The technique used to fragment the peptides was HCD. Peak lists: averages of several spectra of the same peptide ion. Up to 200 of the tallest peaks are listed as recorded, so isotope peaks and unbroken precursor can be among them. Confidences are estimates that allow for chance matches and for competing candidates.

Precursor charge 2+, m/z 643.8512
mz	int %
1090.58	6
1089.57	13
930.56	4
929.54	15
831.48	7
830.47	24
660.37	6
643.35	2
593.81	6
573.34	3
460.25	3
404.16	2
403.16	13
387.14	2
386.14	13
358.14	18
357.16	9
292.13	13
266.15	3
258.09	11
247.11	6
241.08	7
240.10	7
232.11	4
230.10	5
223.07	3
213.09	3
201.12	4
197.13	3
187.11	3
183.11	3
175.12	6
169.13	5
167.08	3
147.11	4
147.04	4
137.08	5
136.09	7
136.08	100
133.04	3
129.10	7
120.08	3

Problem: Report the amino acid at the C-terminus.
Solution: Arginine, written R.

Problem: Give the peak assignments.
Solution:
175.12 → y1 +R
460.25 → y4 +GVE
573.34 → y5 +L
660.37 → y6 +S
830.47 → y8 +AV
929.54 → y9 +V
201.12 → a2
831.48 → y8 13C
930.56 → y9 13C

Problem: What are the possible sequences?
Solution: LDEVAVSLGVER (prob. 99%)

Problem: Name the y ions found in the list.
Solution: y1, y4, y5, y6, y8 and y9.

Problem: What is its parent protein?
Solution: Transcription factor E2F7 (E2F7, Q96AV8), residues 172 to 183.

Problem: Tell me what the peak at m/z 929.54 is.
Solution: m/z: 929.54 | Ion: y9 | Description: the last 9 residues (VAVSLGVER), charge 1+